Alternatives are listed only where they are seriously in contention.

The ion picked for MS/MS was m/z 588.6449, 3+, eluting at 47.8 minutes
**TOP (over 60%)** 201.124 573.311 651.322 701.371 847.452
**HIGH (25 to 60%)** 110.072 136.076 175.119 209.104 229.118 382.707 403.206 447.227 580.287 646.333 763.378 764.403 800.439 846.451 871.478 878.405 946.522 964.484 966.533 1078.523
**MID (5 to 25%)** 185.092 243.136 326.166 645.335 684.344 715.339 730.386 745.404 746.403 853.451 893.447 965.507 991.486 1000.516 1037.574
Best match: HVTGNAAIEAVQGIGNGR, 0.99
Modifications: none; Formula: C73H122N26O25; Calculated mass: 1762.9074 Da; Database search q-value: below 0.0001; From protein: Pyridoxal-5'-phosphate-dependent enzyme, beta subunit (Moth_2000, Q2RGZ3); Residues the ladder does not order: H1-A6, G13-I14, G15-G17
Fragment matches: 110.07: Imm-H; 175.12: y1; 201.12: internal-VT; 243.14: internal-IE; 326.17: b7++; 382.71: b8++; 403.21: y4; 447.23: b9++; 573.31: y6; 580.29: b6; 651.32: b7; 684.34: y7-NH3; 701.37: y7; 746.40: b8-H2O; 764.40: b8; 800.44: y8; 871.48: y9; 893.45: b9; 964.48: b10; 1000.52: y10

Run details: The sample was taken from Moorella thermoacetica ATCC 39073. Sample conditions: strain: ATCC 39073. Proteolysis was carried out with trypsin. The fragmentation method was HCD, and the measurements were made on Orbitrap Fusion Lumos.